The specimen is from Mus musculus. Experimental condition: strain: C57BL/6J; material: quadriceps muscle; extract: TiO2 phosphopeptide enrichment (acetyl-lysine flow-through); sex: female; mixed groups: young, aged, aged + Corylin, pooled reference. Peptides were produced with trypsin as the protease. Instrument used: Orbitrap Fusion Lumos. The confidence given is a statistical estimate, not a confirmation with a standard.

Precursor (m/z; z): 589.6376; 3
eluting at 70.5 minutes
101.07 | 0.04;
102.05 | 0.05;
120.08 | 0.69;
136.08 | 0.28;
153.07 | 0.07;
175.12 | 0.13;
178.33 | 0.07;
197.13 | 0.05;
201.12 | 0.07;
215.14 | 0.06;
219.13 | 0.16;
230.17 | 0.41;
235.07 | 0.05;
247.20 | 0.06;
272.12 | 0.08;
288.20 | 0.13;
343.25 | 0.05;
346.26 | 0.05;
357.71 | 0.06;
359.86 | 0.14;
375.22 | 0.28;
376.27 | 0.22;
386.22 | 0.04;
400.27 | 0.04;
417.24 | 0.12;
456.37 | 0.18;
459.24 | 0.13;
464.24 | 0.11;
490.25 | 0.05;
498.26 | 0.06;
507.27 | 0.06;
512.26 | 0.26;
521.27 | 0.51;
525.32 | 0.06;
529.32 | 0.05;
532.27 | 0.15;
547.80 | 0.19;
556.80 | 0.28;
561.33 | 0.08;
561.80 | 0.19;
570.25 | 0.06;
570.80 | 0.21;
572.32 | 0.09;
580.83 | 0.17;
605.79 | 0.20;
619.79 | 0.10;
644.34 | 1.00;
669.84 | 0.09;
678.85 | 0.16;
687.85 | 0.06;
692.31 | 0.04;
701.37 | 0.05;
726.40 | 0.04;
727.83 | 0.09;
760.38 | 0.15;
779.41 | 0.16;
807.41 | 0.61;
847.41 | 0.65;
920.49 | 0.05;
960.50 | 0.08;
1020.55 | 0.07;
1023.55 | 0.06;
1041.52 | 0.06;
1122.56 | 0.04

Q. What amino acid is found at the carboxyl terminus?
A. R (arginine).

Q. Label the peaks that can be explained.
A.
175.12 y1 +R
288.20 y2 +L
417.24 y3 +Q(deam)
532.27 y4 +D
760.38 y6 +DL
847.41 y7 +S
960.50 y8 +I
343.25 b1 +(tmt)-I
400.27 b2 +G
529.32 b3 +E
644.34 b4 +D
807.41 b5 +Y
920.49 b6 +I
1122.56 b8 +SD
779.41 a5
102.05 imm(E)
136.08 imm(Y)
230.17 tag ion

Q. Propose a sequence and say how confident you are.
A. (tmt)-IGEDYISDLDQ(deam)LR
Posterior probability: 0.99

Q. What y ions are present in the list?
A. y1, y2, y3, y4, y6, y7 and y8.